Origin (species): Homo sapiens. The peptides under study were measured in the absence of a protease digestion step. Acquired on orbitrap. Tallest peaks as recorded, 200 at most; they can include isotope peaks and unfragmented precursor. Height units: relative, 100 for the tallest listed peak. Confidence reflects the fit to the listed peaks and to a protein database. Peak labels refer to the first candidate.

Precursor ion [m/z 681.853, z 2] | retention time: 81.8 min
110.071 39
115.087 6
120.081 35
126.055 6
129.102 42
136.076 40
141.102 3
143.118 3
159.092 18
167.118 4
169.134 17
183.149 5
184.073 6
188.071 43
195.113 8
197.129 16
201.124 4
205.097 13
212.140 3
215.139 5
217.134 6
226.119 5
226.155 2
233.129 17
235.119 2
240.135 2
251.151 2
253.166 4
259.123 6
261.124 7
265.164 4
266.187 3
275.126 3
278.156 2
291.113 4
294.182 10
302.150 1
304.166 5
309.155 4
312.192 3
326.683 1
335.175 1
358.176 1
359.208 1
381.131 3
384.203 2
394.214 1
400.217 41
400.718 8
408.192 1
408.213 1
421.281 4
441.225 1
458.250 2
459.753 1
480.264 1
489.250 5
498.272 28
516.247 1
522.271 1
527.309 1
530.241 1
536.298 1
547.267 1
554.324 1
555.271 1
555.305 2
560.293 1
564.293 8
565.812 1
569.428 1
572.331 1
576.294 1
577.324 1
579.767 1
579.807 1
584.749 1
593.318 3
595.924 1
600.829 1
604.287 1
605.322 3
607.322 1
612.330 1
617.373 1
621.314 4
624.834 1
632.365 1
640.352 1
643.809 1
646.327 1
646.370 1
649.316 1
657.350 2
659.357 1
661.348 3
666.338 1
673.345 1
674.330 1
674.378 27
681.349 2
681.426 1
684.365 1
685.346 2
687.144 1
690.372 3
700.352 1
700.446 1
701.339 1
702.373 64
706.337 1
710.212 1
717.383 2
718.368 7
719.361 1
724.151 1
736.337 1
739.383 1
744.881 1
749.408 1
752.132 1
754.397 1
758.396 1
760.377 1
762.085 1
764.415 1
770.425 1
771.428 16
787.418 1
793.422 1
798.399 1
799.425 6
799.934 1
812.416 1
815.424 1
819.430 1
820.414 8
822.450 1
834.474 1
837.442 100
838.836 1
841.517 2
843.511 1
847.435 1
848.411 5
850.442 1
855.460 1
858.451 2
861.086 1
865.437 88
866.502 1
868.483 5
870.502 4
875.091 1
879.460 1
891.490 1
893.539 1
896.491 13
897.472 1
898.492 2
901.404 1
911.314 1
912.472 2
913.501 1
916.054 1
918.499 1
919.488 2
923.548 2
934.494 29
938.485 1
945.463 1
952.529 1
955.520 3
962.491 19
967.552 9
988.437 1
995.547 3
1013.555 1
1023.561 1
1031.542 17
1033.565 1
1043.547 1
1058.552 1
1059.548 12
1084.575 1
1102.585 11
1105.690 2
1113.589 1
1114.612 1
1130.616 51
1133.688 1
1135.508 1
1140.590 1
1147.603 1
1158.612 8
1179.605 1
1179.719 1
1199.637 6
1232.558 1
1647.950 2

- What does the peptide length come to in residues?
  Peptide length = 11 residues.

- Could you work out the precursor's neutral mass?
  1361.691 Da, found by subtracting 1.00728 from the m/z and multiplying the difference by 2.

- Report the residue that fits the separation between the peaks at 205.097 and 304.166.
  Observed difference: 99.069. Matching residue: valine (V). Residue mass: 99.068.

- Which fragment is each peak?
  837.442 -> a7; 865.437 -> b7; 702.373 -> int. PFRGPF; 1130.616 -> a10; 136.076 -> immonium Y; 120.081 -> immonium F; 934.494 -> a8; 498.272 -> y4; 962.491 -> b8; 159.092 -> immonium W; 233.129 -> a2; 1031.542 -> a9; 205.097 -> y1; 1059.548 -> b9; 1102.585 -> y9; 294.182 -> int. PPV; 1158.612 -> b10; 564.293 -> b4; 261.124 -> b2; 718.368 -> b6; 1199.637 -> y10; 304.166 -> y2; 848.411 -> b7-NH3; 621.314 -> b5; 690.372 -> a6; 955.520 -> y8; 593.318 -> a5; 555.305 -> int. PFRGP; 458.250 -> int. PFRG; 604.287 -> b5-NH3; 547.267 -> b4-NH3; 302.150 -> int. GPF; 536.298 -> a4; 673.345 -> p-NH3^2+; 945.463 -> b8-NH3; 408.192 -> b3; 480.264 -> y4-H2O; 938.485 -> y8-NH3; 1140.590 -> b10-H2O; 701.339 -> b6-NH3; 700.352 -> b6-H2O; 579.807 -> b10^2+

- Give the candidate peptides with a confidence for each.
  {"YPFRGPFPPVW": 0.99}

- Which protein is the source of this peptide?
  Amine oxidase [flavin-containing] B (MAOB, P27338), residues 97 to 107.